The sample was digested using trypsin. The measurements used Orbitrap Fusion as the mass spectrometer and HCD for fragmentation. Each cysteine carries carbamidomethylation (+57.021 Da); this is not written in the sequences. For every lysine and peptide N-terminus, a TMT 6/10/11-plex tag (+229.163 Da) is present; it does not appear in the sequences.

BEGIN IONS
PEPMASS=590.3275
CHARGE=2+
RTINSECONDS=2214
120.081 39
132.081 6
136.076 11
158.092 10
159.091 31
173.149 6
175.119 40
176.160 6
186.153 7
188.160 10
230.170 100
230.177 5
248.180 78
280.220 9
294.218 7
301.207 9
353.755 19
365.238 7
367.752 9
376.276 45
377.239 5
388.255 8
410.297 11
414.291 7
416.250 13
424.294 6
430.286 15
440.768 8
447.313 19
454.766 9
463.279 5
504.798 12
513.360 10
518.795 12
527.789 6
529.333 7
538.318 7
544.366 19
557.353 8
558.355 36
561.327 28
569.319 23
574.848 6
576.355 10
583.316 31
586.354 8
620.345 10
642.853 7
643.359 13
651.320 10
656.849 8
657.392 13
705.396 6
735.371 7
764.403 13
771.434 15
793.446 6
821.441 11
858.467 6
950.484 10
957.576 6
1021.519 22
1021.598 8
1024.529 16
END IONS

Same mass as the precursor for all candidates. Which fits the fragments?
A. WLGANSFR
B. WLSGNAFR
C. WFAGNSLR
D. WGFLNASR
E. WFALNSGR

Choice A, WLGANSFR.

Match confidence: 99%
Fragment matches:
tag ion: 230.170
y1: 175.119
imm F: 120.081
a3: 558.355
imm W: 159.091
b5: 771.434
b1: 416.250
y7: 764.403
b4: 657.392
y6: 651.320
y1-NH3: 158.092
b3: 586.354
a1: 388.255
b2: 529.333
b6: 858.467